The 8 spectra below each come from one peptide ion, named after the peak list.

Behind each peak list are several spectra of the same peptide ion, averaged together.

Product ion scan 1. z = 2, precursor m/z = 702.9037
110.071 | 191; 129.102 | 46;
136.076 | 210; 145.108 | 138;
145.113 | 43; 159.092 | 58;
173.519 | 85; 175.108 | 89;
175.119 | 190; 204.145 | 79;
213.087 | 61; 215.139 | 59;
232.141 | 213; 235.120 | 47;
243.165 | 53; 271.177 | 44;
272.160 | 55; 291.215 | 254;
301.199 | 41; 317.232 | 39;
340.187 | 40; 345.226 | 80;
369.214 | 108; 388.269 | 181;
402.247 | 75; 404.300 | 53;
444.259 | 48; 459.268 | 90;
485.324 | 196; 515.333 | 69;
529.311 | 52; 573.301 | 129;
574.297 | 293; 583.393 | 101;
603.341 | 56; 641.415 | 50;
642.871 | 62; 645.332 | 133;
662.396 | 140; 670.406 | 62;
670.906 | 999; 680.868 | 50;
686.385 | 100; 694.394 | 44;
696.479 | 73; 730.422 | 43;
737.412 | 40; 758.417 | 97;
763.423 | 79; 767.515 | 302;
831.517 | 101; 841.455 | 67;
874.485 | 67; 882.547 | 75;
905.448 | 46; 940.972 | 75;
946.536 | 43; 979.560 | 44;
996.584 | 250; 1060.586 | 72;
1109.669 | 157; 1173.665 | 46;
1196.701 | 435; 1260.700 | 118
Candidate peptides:
* [iTRAQ4plex]-SINDAIM[Oxidation]IVLR 99%
Annotation: 175.12 = y1 | 831.52 = y7 | 946.54 = y8 | 1060.59 = y9 | 1173.67 = y10 | 232.14 = b1 | 345.23 = b2 | 459.27 = b3 | 574.30 = b4 | 645.33 = b5 | 758.42 = b6 | 905.45 = b7 | 271.18 = y2-NH3 | 583.39 = y5-CH4SO | 696.48 = y6-CH4SO | 767.52 = y7-CH4SO | 882.55 = y8-CH4SO | 996.58 = y9-CH4SO | 1109.67 = y10-CH4SO | 841.46 = b7-CH4SO | 204.15 = a1 | 317.23 = a2 | 730.42 = a6 | 670.91 = precursor-CH4SO 2+ | 694.39 = precursor-NH3 2+ | 145.11 = whole tag

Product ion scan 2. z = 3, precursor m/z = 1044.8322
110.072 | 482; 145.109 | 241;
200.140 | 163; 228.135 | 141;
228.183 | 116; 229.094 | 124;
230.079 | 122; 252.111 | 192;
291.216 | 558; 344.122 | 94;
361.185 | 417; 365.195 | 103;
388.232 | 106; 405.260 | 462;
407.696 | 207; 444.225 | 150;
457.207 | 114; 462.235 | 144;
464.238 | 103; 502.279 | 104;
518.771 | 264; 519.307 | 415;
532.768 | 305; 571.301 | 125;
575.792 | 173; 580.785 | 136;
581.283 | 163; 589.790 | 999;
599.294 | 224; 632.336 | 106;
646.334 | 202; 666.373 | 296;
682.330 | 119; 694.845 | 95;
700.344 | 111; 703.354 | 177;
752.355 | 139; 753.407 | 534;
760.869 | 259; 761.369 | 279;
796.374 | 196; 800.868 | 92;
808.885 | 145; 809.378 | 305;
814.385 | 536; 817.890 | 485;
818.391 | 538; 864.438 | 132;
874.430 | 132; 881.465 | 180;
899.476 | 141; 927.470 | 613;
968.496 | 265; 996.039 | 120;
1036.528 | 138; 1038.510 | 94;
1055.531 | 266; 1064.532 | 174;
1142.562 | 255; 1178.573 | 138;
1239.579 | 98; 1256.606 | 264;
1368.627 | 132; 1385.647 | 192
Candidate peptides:
* [iTRAQ4plex]-TDTHTNIHNINDNIENSSSQSFNNK[iTRAQ4plex] 99%
Annotation: 291.22 = y1 | 405.26 = y2 | 519.31 = y3 | 666.37 = y4 | 753.41 = y5 | 881.47 = y6 | 968.50 = y7 | 1055.53 = y8 | 1142.56 = y9 | 1256.61 = y10 | 1385.65 = y11 | 361.19 = b2 | 462.24 = b3 | 599.29 = b4 | 700.34 = b5 | 814.39 = b6 | 407.70 = b6 2+ | 927.47 = b7 | 464.24 = b7 2+ | 1064.53 = b8 | 532.77 = b8 2+ | 1178.57 = b9 | 589.79 = b9 2+ | 646.33 = b10 2+ | 703.35 = b11 2+ | 760.87 = b12 2+ | 817.89 = b13 2+ | 874.43 = b14 2+ | 388.23 = y2-NH3 | 502.28 = y3-NH3 | 864.44 = y6-NH3 | 1038.51 = y8-NH3 | 1239.58 = y10-NH3 | 1368.63 = y11-NH3 | 444.23 = b3-H2O | 581.28 = b4-H2O | 682.33 = b5-H2O | 796.37 = b6-H2O | 580.79 = b9-H2O 2+ | 694.85 = b11-NH3 2+ | 752.36 = b12-NH3 2+ | 808.89 = b13-H2O 2+ | 809.38 = b13-NH3 2+ | 571.30 = a4 | 899.48 = a7 | 1036.53 = a8 | 200.14 = internal NI-CO | 228.14 = internal NI | 229.09 = internal NN | 230.08 = internal ND | 252.11 = internal HN | 344.12 = internal NDN | 365.20 = internal NIH | 457.21 = internal NIND | 110.07 = imm(H) | 145.11 = whole tag | 761.37 = b12 2+ isotope | 818.39 = b13 2+ isotope

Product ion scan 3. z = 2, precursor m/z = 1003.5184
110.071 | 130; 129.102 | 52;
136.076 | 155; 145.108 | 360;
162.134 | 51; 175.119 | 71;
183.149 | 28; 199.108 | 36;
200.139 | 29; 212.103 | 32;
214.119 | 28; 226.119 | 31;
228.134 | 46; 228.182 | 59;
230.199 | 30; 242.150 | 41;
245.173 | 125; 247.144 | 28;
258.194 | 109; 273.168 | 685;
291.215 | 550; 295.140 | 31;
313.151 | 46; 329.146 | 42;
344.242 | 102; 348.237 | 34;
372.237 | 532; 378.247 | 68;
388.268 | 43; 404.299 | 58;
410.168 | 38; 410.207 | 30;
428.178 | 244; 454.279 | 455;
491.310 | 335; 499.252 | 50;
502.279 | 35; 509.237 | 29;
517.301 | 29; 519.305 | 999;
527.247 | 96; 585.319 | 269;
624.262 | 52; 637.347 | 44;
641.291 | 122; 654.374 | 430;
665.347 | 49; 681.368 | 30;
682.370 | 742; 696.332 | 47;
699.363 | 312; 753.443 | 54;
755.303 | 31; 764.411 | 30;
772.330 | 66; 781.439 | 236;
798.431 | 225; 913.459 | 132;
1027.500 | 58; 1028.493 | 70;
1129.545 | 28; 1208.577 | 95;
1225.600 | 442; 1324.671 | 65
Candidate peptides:
* [iTRAQ4plex]-QVFYVPTNDVNMYK[iTRAQ4plex] 99%
Annotation: 291.22 = y1 | 454.28 = y2 | 585.32 = y3 | 699.36 = y4 | 798.43 = y5 | 913.46 = y6 | 1027.50 = y7 | 1225.60 = y9 | 1324.67 = y10 | 273.17 = b1 | 372.24 = b2 | 519.31 = b3 | 682.37 = b4 | 781.44 = b5 | 502.28 = b3-NH3 | 665.35 = b4-NH3 | 764.41 = b5-NH3 | 245.17 = a1 | 344.24 = a2 | 491.31 = a3 | 654.37 = a4 | 753.44 = a5 | 199.11 = internal PT | 214.12 = internal VN | 247.14 = internal VF | 295.14 = internal PTN-H2O | 313.15 = internal PTN | 329.15 = internal NDV | 410.21 = internal VFY | 428.18 = internal PTND | 527.25 = internal PTNDV | 641.29 = internal PTNDVN | 136.08 = imm(Y) | 145.11 = whole tag | 1028.49 = y7 isotope

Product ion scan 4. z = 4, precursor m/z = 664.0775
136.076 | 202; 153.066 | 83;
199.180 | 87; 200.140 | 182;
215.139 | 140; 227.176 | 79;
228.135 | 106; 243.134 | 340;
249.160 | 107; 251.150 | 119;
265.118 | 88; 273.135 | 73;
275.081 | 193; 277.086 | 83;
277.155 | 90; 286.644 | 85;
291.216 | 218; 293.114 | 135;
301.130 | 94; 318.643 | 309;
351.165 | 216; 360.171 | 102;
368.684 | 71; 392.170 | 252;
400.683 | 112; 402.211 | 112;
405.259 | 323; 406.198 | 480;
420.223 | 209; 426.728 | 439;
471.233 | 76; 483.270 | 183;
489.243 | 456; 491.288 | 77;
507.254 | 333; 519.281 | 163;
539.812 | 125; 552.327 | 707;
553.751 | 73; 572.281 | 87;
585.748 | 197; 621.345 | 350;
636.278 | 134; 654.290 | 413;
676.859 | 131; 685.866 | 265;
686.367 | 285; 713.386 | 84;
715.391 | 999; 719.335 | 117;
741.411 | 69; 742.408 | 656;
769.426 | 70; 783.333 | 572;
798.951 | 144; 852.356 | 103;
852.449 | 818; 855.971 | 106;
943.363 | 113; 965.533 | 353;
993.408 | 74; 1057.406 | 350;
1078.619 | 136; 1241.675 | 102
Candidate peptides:
* [iTRAQ4plex]-SSTSM[Oxidation]EC[Carbamidomethyl]NILEYLLHYFNK[iTRAQ4plex] 99%
Annotation: 291.22 = y1 | 405.26 = y2 | 552.33 = y3 | 715.39 = y4 | 852.45 = y5 | 426.73 = y5 2+ | 965.53 = y6 | 483.27 = y6 2+ | 1078.62 = y7 | 539.81 = y7 2+ | 1241.68 = y8 | 621.35 = y8 2+ | 685.87 = y9 2+ | 742.41 = y10 2+ | 798.95 = y11 2+ | 855.97 = y12 2+ | 420.22 = b3 | 507.25 = b4 | 654.29 = b5 | 783.33 = b6 | 943.36 = b7 | 1057.41 = b8 | 676.86 = y9-H2O 2+ | 402.21 = b3-H2O | 489.24 = b4-H2O | 636.28 = b5-H2O | 719.34 = b6-CH4SO | 993.41 = b8-CH4SO | 199.18 = internal IL-CO | 200.14 = internal NI-CO | 215.14 = internal LE-CO | 227.18 = internal IL | 228.14 = internal NI | 243.13 = internal LE | 249.16 = internal YL-CO | 251.15 = internal LH | 265.12 = internal EY-CO | 273.14 = internal HY-CO | 275.08 = internal C[Carbamidomethyl]N | 277.09 = internal M[Oxidation]E | 277.16 = internal YL | 293.11 = internal EY | 301.13 = internal HY | 406.20 = internal LEY | 519.28 = internal ILEY | 136.08 = imm(Y) | 686.37 = y9 2+ isotope

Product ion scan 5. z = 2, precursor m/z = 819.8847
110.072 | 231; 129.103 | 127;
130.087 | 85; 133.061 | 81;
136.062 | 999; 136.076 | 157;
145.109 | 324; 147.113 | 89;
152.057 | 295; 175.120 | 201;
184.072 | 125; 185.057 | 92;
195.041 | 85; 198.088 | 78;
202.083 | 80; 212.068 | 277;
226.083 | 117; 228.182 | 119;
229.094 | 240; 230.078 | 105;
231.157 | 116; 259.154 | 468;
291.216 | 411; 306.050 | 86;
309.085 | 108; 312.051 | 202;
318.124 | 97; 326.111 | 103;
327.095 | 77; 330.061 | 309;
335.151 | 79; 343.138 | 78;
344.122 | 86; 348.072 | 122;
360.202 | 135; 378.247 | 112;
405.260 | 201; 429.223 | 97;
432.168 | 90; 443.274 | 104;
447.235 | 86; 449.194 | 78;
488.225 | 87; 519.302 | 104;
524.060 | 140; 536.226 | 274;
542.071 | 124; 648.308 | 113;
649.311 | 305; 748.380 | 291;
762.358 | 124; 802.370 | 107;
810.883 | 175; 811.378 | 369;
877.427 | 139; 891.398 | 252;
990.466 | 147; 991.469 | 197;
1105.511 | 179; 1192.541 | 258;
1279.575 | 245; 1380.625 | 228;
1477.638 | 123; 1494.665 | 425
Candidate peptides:
* [iTRAQ4plex]-NTSSNNEVLSNC[Carbamidomethyl]R 99%
Annotation: 175.12 = y1 | 335.15 = y2 | 449.19 = y3 | 536.23 = y4 | 649.31 = y5 | 748.38 = y6 | 877.43 = y7 | 991.47 = y8 | 1105.51 = y9 | 1192.54 = y10 | 1279.58 = y11 | 1380.63 = y12 | 259.15 = b1 | 360.20 = b2 | 447.24 = b3 | 648.31 = b5 | 762.36 = b6 | 891.40 = b7 | 990.47 = b8 | 318.12 = y2-NH3 | 432.17 = y3-NH3 | 429.22 = b3-H2O | 231.16 = a1 | 810.88 = precursor-H2O 2+ | 811.38 = precursor-NH3 2+ | 184.07 = internal SN-H2O | 202.08 = internal SN | 229.09 = internal NN | 145.11 = whole tag

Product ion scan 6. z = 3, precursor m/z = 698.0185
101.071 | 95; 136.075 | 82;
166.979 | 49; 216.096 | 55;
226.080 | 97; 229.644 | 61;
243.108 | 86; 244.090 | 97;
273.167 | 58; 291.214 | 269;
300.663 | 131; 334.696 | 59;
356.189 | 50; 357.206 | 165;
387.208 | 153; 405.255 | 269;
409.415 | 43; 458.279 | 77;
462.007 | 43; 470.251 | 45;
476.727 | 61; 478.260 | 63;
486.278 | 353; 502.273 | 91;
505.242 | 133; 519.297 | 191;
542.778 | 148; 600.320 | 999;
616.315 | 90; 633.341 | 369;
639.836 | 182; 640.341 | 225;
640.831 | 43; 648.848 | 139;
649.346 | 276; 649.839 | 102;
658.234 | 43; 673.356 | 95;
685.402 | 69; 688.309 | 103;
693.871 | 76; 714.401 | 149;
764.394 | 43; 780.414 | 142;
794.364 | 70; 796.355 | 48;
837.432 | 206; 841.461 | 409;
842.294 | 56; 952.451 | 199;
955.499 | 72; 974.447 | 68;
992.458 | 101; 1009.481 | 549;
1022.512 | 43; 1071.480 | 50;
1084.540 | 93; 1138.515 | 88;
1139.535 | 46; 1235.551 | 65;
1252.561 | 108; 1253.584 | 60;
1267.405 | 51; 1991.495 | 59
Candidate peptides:
* [iTRAQ4plex]-QNVNIQNEGNGFNNNK[iTRAQ4plex] 99%
Annotation: 291.21 = y1 | 405.26 = y2 | 519.30 = y3 | 633.34 = y4 | 780.41 = y5 | 837.43 = y6 | 273.17 = b1 | 387.21 = b2 | 486.28 = b3 | 600.32 = b4 | 841.46 = b6 | 955.50 = b7 | 1084.54 = b8 | 502.27 = y3-NH3 | 616.32 = y4-NH3 | 458.28 = a3 | 216.10 = internal NE-CO | 226.08 = internal NE-H2O | 243.11 = internal QN | 244.09 = internal NE | 356.19 = internal NIQ | 101.07 = imm(Q)

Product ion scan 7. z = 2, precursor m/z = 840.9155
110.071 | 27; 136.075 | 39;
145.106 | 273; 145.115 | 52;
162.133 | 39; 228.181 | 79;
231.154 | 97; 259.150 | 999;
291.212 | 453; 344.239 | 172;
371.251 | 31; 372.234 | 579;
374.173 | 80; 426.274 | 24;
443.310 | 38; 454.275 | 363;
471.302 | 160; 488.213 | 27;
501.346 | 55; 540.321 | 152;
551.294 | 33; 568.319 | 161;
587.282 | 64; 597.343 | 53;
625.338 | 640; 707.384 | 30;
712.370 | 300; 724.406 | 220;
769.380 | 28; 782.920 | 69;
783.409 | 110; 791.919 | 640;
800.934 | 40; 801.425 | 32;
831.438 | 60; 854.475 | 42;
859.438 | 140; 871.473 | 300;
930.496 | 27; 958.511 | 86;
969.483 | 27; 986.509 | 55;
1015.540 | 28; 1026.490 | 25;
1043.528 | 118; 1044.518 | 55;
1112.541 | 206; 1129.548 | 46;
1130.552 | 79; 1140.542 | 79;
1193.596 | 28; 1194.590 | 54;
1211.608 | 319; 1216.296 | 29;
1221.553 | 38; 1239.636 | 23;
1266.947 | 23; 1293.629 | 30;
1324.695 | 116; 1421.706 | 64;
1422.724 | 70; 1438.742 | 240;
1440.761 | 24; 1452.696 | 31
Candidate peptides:
* [iTRAQ4plex]-NIVS[Phospho]GDFVGNYK[iTRAQ4plex] 99%
Annotation: 291.21 = y1 | 454.28 = y2 | 568.32 = y3 | 625.34 = y4 | 724.41 = y5 | 871.47 = y6 | 1043.53 = y8 | 259.15 = b1 | 372.23 = b2 | 471.30 = b3 | 551.29 = y3-NH3 | 707.38 = y5-NH3 | 1026.49 = y8-NH3 | 1112.54 = y9-H3PO4 | 1211.61 = y10-H3PO4 | 1324.70 = y11-H3PO4 | 540.32 = b4-H3PO4 | 597.34 = b5-H3PO4 | 712.37 = b6-H3PO4 | 859.44 = b7-H3PO4 | 958.51 = b8-H3PO4 | 231.15 = a1 | 344.24 = a2 | 443.31 = a3 | 791.92 = precursor-H3PO4 2+ | 136.08 = imm(Y) | 145.11 = whole tag | 1044.52 = y8 isotope

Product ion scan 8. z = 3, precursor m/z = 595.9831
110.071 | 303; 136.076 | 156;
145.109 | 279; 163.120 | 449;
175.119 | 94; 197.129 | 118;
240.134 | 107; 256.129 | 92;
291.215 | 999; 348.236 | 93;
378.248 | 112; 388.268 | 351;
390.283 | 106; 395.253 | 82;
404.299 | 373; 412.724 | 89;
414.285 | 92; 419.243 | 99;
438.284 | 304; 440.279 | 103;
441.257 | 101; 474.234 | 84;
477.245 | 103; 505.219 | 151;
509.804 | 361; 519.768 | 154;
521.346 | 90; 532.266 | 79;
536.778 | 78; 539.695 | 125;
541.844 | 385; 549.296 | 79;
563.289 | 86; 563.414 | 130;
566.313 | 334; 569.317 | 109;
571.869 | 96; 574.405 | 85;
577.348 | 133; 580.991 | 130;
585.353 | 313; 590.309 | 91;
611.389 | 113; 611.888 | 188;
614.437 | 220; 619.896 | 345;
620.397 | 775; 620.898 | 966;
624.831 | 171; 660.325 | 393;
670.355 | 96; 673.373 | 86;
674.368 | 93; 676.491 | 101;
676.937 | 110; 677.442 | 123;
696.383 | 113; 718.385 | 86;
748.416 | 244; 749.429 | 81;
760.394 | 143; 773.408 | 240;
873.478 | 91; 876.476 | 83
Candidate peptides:
* [iTRAQ4plex]-NIC[Carbamidomethyl]QIHQYFFK[iTRAQ4plex] 99%
Annotation: 291.22 = y1 | 438.28 = y2 | 585.35 = y3 | 748.42 = y4 | 876.48 = y5 | 532.27 = b3 | 660.33 = b4 | 773.41 = b5 | 519.77 = b7 2+ | 590.31 = precursor-NH3 3+ | 110.07 = imm(H) | 136.08 = imm(Y) | 145.11 = whole tag | 749.43 = y4 isotope

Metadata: The biological source of the sample is Plasmodium falciparum. Fragmented using HCD.